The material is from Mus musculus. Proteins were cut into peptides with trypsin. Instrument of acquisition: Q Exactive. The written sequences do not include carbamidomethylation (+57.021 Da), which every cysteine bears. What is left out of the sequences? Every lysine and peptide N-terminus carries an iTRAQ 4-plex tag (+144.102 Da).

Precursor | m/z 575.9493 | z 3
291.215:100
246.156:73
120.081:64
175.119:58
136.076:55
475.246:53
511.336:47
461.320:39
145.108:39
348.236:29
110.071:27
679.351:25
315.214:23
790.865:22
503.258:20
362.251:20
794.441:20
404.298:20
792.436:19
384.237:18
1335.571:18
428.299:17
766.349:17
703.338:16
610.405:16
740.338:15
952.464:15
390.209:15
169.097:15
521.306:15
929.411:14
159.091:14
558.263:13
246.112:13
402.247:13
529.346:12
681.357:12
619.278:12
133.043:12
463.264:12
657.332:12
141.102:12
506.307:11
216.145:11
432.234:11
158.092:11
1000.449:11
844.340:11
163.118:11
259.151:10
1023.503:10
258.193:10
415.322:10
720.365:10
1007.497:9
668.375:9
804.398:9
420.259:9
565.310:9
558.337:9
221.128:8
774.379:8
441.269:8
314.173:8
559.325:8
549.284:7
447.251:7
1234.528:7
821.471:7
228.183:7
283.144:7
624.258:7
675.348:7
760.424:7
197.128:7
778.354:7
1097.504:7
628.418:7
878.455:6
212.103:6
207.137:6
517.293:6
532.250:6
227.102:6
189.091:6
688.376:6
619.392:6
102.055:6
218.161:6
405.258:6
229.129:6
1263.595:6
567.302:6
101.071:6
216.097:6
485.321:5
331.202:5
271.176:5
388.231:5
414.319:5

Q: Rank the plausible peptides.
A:
- LGCPMACLNYNIR, probability 99%

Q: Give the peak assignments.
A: 175.12 = y1 | 402.25 = y3 | 565.31 = y4 | 679.35 = y5 | 792.44 = y6 | 952.46 = y7 | 1023.50 = y8 | 258.19 = b1 | 315.21 = b2 | 475.25 = b3 | 703.34 = b5 | 774.38 = b6 | 158.09 = y1-NH3 | 271.18 = y2-NH3 | 384.24 = y3-H2O | 447.25 = a3 | 675.35 = a5 | 133.04 = C(cam) immonium | 136.08 = Y immonium | 145.11 = cleaved tag